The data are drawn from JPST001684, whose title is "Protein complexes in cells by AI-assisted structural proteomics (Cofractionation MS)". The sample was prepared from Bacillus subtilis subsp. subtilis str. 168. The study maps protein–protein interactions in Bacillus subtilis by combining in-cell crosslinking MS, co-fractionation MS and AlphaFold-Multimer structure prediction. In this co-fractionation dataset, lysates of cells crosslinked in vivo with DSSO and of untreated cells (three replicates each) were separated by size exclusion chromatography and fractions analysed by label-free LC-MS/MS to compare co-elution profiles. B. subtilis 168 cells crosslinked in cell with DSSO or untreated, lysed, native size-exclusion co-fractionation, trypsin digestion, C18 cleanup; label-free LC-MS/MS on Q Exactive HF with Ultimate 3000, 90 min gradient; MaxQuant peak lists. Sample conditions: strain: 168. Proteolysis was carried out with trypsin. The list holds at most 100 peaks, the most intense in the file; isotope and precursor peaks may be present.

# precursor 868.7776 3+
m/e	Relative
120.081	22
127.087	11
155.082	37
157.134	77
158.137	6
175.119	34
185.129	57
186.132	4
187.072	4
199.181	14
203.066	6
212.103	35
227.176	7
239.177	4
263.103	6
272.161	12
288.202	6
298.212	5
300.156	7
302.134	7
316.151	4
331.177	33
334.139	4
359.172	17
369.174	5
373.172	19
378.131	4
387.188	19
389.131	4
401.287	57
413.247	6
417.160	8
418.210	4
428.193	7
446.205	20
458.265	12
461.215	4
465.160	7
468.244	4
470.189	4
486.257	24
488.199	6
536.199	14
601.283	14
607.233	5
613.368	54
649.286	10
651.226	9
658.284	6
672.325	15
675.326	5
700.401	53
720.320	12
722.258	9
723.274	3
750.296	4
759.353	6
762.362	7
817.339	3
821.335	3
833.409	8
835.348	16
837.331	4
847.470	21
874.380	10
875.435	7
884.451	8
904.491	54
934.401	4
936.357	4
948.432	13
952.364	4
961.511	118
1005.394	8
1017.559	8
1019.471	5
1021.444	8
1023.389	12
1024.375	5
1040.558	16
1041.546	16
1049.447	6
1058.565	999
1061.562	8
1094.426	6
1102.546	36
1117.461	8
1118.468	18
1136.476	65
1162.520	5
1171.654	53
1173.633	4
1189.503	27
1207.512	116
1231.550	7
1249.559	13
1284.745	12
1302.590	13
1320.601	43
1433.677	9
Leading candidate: AISDVDASDFDALLIPGGFSPDLLR (high, 99%)
PTMs: none | Molecular formula: C117H182N28O39 | Monoisotopic mass: 2603.3119 Da | Precursor mass error: -0.4 ppm | Share of listed intensity explained: 86% | Bonds covered: 22 of 24 | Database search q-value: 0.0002
Explained peaks: 120.081 immonium F, 127.087 int(PG-CO), 155.082 int(PG), 157.134 a2, 158.137 a2+i, 175.119 y1, 185.129 b2, 186.132 b2+i, 187.072 int(DA), 199.181 int(LL-CO), 203.066 int(SD), 212.103 int(PGG), 227.176 int(LL), 263.103 int(DF), 272.161 b3, 288.202 y2, 298.212 int(ALL), 300.156 int(DAL), 302.134 int(SDV), 316.151 int(ISD), 334.139 int(FDA), 359.172 int(PGGF), 369.174 b4-H2O, 373.172 int(VDAS), 378.131 int(DFD), 387.188 b4, 389.131 int(DASD), 401.287 y3, 417.160 int(SDVD), 446.205 int(PGGFS), 458.265 a5, 465.160 int(SDFD), 468.244 b5-H2O, 486.257 b5, 601.283 b6, 613.368 y5, 672.325 b7, 700.401 y6, 759.353 b8, 847.470 y7, 874.380 b9, 904.491 y8, 961.511 y9, 1021.444 b10, 1040.558 y10-H2O, 1041.546 y10-NH3, 1058.565 y10, 1118.468 b11-H2O, 1136.476 b11, 1171.654 y11, 1189.503 b12-H2O, 1207.512 b12, 1302.590 b13-H2O, 1320.601 b13, 1433.677 b14